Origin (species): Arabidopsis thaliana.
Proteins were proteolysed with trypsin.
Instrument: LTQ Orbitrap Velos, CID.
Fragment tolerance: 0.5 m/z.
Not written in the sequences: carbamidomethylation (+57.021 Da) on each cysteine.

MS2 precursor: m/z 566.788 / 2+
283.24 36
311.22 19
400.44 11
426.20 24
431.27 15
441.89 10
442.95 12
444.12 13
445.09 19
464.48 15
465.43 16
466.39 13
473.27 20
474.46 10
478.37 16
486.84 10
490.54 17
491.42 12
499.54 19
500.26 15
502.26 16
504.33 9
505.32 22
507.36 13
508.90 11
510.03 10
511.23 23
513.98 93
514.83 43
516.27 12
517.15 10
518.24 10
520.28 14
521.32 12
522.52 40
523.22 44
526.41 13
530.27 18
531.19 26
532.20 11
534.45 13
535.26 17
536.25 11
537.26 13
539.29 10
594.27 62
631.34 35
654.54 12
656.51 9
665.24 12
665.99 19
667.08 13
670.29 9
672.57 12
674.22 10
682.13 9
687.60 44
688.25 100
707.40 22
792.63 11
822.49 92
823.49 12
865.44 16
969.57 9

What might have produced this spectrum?
#1 YFDIYVQGK (almost certain, 98%)

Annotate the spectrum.
- 431.27: y4
- 594.27: y5
- 707.40: y6
- 822.49: y7
- 969.57: y8
- 311.22: b2
- 426.20: b3
- 539.29: b4
- 283.24: a2
- 823.49: y7+i

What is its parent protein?
Probable leucine-rich repeat receptor-like serine/threonine-protein kinase At3g14840 (LRR-RLK, C0LGN2), residues 523 to 531; number of other genes with the same peptide: 4.

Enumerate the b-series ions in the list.
b2, b3 and b4.

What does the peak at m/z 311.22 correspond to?
m/z 311.22 represents b2, namely the first 2 residues (YF), charge 1+.